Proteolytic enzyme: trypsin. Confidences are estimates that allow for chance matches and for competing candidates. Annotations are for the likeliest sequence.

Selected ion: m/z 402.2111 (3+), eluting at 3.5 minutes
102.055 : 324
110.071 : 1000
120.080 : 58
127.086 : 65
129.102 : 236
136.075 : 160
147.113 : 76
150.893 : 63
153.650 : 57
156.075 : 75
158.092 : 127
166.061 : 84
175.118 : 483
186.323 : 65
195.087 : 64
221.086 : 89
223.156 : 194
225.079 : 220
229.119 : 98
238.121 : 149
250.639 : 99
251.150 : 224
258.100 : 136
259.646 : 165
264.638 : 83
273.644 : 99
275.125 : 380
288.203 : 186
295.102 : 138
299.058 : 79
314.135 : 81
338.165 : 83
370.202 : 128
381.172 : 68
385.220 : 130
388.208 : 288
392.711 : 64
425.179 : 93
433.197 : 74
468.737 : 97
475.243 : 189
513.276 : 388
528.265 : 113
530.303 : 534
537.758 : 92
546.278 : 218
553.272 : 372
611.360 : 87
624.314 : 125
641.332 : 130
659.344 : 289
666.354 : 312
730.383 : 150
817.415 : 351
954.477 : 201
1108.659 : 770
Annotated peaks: [(102.055, "E immonium"), (110.071, "H immonium"), (158.092, "y1-NH3"), (175.118, "y1"), (223.156, "a2"), (229.119, "b4-H2O++"), (238.121, "b4++"), (251.150, "b2"), (264.638, "b5-H2O++"), (273.644, "b5++"), (275.125, "int HH"), (288.203, "y2"), (338.165, "b6++"), (370.202, "b3-H2O"), (385.220, "y3-NH3"), (388.208, "b3"), (425.179, "int HSAE"), (433.197, "int HHSA"), (468.737, "y8-H2O++"), (475.243, "b4"), (513.276, "y4-NH3"), (528.265, "b5-H2O"), (530.303, "y4"), (537.758, "y9-NH3++"), (546.278, "b5"), (641.332, "y5-H2O"), (659.344, "y5"), (730.383, "y6"), (817.415, "y7"), (954.477, "y8")]
Call: IHHSAEQNIR
Match confidence: 0.99
Error: +0.5 ppm; Bonds covered: 7 of 9; Measured neutral mass: 1203.611 Da; Residues whose order the peaks leave open: I1-H2, Q7-N8